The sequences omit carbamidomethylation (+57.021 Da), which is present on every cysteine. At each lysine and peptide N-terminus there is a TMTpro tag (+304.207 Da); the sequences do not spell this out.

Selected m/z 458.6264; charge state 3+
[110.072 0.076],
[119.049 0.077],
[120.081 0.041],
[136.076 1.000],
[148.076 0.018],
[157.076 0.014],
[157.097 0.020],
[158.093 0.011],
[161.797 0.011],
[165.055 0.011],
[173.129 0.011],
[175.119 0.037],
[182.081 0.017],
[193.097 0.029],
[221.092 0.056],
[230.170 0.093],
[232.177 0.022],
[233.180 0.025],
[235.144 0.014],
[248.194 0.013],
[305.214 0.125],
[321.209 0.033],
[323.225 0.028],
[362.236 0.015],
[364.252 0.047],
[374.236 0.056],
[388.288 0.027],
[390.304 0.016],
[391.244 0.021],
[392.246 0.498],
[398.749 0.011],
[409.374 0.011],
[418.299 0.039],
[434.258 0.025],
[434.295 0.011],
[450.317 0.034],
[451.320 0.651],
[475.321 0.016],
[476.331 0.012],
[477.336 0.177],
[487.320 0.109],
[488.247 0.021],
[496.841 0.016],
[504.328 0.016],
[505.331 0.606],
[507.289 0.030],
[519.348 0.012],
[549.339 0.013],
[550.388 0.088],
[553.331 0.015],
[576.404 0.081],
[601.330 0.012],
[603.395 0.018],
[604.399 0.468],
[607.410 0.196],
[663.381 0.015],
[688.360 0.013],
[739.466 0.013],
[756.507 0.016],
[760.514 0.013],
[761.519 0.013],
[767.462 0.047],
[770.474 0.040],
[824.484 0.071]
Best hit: SIVYGVK
Confidence: almost certain, 99%
Modifications: only the fixed ones
Molecular formula: C52[13C]14H110N10[15N]4O16
Mass error: -0.1 ppm
Cleavages seen: 6 of 6
From protein: Shiftless antiviral inhibitor of ribosomal frameshifting protein (SHFL, Q9NUL5)
Precursor neutral mass: 1372.857 Da
Order taken from the database: none
Ion assignments:
[110.072 0.076] ?,
[119.049 0.077] ?,
[120.081 0.041] ?,
[136.076 1.000] imm(Y),
[148.076 0.018] ?,
[157.076 0.014] ?,
[157.097 0.020] GV internal,
[158.093 0.011] ?,
[161.797 0.011] ?,
[165.055 0.011] ?,
[173.129 0.011] ?,
[175.119 0.037] ?,
[182.081 0.017] ?,
[193.097 0.029] YG-CO internal,
[221.092 0.056] YG internal,
[230.170 0.093] ?,
[232.177 0.022] ?,
[233.180 0.025] ?,
[235.144 0.014] ?,
[248.194 0.013] ?,
[305.214 0.125] intact tag,
[321.209 0.033] ?,
[323.225 0.028] ?,
[362.236 0.015] ?,
[364.252 0.047] a1,
[374.236 0.056] ?,
[388.288 0.027] ?,
[390.304 0.016] ?,
[391.244 0.021] ?,
[392.246 0.498] b1,
[398.749 0.011] ?,
[409.374 0.011] ?,
[418.299 0.039] ?,
[434.258 0.025] ?,
[434.295 0.011] y1-NH3,
[450.317 0.034] ?,
[451.320 0.651] y1,
[475.321 0.016] ?,
[476.331 0.012] ?,
[477.336 0.177] a2,
[487.320 0.109] b2-H2O,
[488.247 0.021] ?,
[496.841 0.016] ?,
[504.328 0.016] ?,
[505.331 0.606] b2,
[507.289 0.030] ?,
[519.348 0.012] ?,
[549.339 0.013] ?,
[550.388 0.088] y2,
[553.331 0.015] ?,
[576.404 0.081] a3,
[601.330 0.012] ?,
[603.395 0.018] ?,
[604.399 0.468] b3,
[607.410 0.196] y3,
[663.381 0.015] ?,
[688.360 0.013] ?,
[739.466 0.013] a4,
[756.507 0.016] ?,
[760.514 0.013] ?,
[761.519 0.013] ?,
[767.462 0.047] b4,
[770.474 0.040] y4,
[824.484 0.071] b5

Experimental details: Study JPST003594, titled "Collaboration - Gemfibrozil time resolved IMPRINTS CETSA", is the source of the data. The sample was prepared from Homo sapiens. Conditions of this sample: strain: PC3; fraction: 18. The peptides come from proteins digested with trypsin. Setup: Q Exactive, HCD.